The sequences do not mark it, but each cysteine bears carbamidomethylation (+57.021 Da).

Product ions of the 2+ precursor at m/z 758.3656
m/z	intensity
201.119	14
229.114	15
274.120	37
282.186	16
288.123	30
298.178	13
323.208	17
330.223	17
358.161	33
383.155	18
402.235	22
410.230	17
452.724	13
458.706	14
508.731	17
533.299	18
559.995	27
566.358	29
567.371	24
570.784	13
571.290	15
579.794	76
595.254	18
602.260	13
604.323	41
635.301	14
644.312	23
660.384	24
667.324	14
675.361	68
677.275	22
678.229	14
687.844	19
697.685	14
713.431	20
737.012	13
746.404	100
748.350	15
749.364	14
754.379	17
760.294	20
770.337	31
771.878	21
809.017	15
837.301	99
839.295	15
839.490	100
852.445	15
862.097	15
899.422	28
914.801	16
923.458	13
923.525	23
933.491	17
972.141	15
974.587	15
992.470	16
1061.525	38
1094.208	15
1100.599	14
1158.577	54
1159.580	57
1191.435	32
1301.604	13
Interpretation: N[Deamidated]LEPEWAAAASEVK
Conf.: 98%
Precursor error: -5.7 ppm
Bonds covered: 7 of 13
Source protein: Protein disulfide-isomerase A6 (PDIA6, Q15084)
Residues: 195-208
Protein's organism: Homo sapiens
Observed mass: 1514.717 Da
Residues whose order the peaks leave open: N1-L2, E5-W6, A10-K14
Ions assigned: b2 at 229.114, b3 at 358.161, y5 at 533.299, y11-H2O^2 at 570.784, y11-NH3^2 at 571.290, y11^2 at 579.794, y6 at 604.323, y12-H2O^2 at 635.301, y12^2 at 644.312, y7 at 675.361, y8 at 746.404, parent-H2O^2 at 749.364, b6 at 770.337, y10 at 1061.525, y11 at 1158.577, y11 M+1 at 1159.580

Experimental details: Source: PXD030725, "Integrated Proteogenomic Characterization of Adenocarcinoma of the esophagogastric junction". The sample comes from Homo sapiens. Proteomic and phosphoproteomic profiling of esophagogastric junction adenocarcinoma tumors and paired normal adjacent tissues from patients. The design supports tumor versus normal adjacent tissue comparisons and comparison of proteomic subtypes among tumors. The proteins were cleaved with trypsin. Instrument: autoflex.